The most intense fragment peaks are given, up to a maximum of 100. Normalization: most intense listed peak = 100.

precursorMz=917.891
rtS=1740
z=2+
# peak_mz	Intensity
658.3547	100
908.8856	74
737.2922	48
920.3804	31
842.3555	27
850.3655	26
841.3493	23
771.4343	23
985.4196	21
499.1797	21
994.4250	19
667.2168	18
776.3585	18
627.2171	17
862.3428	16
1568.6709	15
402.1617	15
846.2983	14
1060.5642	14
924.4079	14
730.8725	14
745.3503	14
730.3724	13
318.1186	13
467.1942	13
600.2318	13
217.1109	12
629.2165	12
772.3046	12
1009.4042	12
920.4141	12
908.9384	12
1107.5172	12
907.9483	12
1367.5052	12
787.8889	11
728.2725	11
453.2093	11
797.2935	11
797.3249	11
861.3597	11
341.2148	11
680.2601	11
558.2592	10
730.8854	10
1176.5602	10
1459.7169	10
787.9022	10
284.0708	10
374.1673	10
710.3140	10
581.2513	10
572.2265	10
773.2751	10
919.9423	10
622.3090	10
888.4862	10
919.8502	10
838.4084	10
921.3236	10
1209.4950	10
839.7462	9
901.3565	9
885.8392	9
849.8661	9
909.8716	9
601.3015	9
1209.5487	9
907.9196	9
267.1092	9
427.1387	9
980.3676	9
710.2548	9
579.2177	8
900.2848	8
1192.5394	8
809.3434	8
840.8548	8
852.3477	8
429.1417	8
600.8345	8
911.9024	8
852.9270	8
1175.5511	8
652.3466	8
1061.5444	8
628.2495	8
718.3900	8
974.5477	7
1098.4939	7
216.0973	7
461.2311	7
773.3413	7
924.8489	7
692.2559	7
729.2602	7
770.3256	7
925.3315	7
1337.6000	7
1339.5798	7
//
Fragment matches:
908.89: prec-H2O(2+)
737.29: y6
920.38: y8-NH3
850.37: y7
841.35: b7
985.42: b9
994.43: y9
627.22: b5
1568.67: y14
318.12: y2-NH3
1107.52: y10
728.27: b6
680.26: y5
267.11: b2
427.14: b3
710.25: b6-H2O
579.22: y4
840.85: y15-NH3(2+)
1098.49: b10
1337.60: y12
Match: HEC(+57.02)AETLGSIGTDEC(+57.02)R (prob. 0.99)
Elemental formula: C71H115N23O30S2; Theoretical neutral mass: 1833.7622 Da; Explained intensity: 28%; Bonds covered: 10 of 15; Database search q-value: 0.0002

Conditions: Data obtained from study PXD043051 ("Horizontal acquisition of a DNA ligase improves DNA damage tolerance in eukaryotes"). Origin (species): Adineta vaga. Sample details: material: whole animal soluble protein extract. Peptides were produced with trypsin as the protease. Instrument of acquisition: timsTOF Pro.